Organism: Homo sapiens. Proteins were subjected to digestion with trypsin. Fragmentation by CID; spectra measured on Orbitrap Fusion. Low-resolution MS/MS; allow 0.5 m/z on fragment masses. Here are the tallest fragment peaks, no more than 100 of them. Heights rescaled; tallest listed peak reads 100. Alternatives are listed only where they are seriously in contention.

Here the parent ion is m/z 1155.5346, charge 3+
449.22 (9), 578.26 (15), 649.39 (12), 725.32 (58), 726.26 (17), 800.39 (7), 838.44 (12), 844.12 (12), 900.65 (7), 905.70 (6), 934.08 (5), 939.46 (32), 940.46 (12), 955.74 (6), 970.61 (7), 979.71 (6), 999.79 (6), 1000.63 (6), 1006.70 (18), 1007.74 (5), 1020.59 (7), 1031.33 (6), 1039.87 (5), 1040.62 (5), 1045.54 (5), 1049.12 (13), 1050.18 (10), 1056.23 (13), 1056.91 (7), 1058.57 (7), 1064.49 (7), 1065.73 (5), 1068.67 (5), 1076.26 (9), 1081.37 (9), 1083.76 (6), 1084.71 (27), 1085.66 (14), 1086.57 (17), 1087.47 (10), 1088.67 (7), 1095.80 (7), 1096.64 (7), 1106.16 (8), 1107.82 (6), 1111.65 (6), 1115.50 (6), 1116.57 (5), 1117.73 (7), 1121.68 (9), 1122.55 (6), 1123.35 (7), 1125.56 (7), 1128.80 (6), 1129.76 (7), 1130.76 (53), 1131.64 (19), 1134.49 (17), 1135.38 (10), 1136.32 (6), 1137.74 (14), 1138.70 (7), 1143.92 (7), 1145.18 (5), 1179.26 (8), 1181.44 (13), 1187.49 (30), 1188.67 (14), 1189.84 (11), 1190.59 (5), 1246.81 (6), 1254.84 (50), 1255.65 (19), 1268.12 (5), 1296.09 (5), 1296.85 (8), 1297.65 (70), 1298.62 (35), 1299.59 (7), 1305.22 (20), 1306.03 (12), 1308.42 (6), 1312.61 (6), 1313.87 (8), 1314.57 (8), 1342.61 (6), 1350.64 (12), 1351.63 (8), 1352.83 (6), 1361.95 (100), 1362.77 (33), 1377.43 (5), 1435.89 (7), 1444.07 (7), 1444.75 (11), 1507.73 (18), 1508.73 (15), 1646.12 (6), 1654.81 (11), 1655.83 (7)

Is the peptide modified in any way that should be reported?
Yes, list a TMTpro tag on the N-terminus and carbamidomethylation on C24.

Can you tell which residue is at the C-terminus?
Arginine, symbol R.

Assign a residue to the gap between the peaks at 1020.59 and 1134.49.
Here the gap is 113.90, a match for asparagine (N) with its residue mass of 114.04.

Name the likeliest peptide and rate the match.
(tmtpro)-IEDENDNYPIFTEETYTFTIFENC(cam)R, 99%

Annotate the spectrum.
1361.95 b(20)-H2O 2+; 1297.65 b(8); 725.32 y(5); 1130.76 b(16)-H2O 2+; 1254.84 b(18)-H2O 2+; 1298.62 b(8) iso1; 939.46 y(7); 1187.49 y(9); 1084.71 y(17) 2+; 1305.22 b(19)-H2O 2+; 1507.73 b(10); 1134.49 b(7); 726.26 y(5) iso1; 1086.57 y(8); 578.26 y(4); 1188.67 y(9) iso1; 1049.12 b(15)-H2O 2+; 649.39 b(8) 2+; 940.46 y(7) iso1; 1350.64 y(10); 838.44 y(6); 1654.81 b(11); 1135.38 b(7) iso1; 1087.47 y(8) iso1; 449.22 y(3); 1351.63 y(10) iso1; 1020.59 b(6); 1655.83 b(11) iso1

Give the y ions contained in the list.
y3, y4, y5, y6, y7, y8, y9, y10 and y17.

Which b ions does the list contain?
b6, b7, b8, b10 and b11.

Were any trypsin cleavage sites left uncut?
Zero missed sites.